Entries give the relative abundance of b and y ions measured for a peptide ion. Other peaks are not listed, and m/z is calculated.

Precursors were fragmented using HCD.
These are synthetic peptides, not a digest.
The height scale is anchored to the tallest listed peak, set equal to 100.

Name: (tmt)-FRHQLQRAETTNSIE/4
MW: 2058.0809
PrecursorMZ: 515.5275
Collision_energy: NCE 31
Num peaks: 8
148.06 25 y1
261.14 2 y2
533.30 5 b11 3+
571.31 32 b12 3+
600.32 100 b13 3+
638.02 8 b14 3+
856.46 4 b12 2+
899.98 8 b13 2+

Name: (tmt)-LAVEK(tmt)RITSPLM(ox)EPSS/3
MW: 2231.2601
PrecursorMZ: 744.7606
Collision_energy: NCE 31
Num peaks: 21
106.05 1 y1
193.08 16 y2
290.13 100 y3
343.25 6 b1
414.29 5 b2
419.18 7 y4
500.33 1 b5 2+
513.36 1 b3
566.21 2 y5
578.38 4 b6 2+
634.93 2 b7 2+
642.40 9 b4
685.45 5 b8 2+
728.97 11 b9 2+
776.35 3 y7
777.49 1 b10 2+
795.94 6 y12 2+
834.03 21 b11 2+
907.55 22 b12 2+
945.51 2 y15 2+
972.07 53 b13 2+

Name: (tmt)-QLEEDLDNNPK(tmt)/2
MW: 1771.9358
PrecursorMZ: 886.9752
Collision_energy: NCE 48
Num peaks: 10
358.23 100 b1
376.28 23 y1
471.31 24 b2
473.33 48 y2
587.37 2 y3
600.36 17 b3
701.41 5 y4
729.40 6 b4
844.42 17 b5
1072.54 4 b7

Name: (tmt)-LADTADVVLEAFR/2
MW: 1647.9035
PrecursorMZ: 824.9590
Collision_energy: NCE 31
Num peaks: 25
175.12 27 y1
322.19 4 y2
343.25 51 b1
393.22 36 y3
414.29 25 b2
522.27 4 y4
529.32 100 b3
618.32 5 y11 2+
630.37 8 b4
635.35 6 y5
701.40 10 b5
734.42 6 y6
816.43 88 b6
833.49 66 y7
915.50 29 b7
948.51 7 y8
1014.57 25 b8
1019.55 9 y9
1120.60 58 y10
1127.65 11 b9
1235.63 16 y11
1256.69 12 b10
1306.66 28 y12
1327.73 7 b11
1474.80 5 b12

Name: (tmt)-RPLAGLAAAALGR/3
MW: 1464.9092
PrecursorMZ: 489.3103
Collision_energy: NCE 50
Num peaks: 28
175.12 100 y1
193.64 9 b1 2+
232.14 27 y2
298.71 6 b3 2+
334.23 8 b4 2+
345.22 19 y3
362.74 49 b5 2+
386.27 28 b1
416.26 38 y4
419.28 62 b6 2+
454.80 96 b7 2+
483.32 6 b2
487.30 47 y5
490.32 43 b8 2+
525.83 5 b9 2+
558.34 41 y6
596.41 8 b3
629.37 35 y7
667.45 7 b4
724.47 35 b5
742.46 3 y8
799.48 8 y9
837.55 19 b6
870.52 10 y10
908.59 19 b7
979.62 5 b8
1050.66 3 b9
1080.65 3 y12

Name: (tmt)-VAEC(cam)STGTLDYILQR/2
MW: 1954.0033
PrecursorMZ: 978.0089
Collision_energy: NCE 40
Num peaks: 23
175.12 55 y1
303.18 13 y2
329.24 60 b1
400.28 35 b2
416.26 13 y3
529.32 36 b3
689.35 19 b4
692.41 100 y5
776.38 18 b5
807.44 8 y6
877.43 12 b6
920.52 5 y7
934.45 11 b7
1021.57 2 y8
1035.50 12 b8
1078.59 8 y9
1148.58 3 b9
1179.64 4 y10
1263.61 27 b10
1266.67 5 y11
1426.67 8 b11
1555.74 2 y13
1626.78 5 y14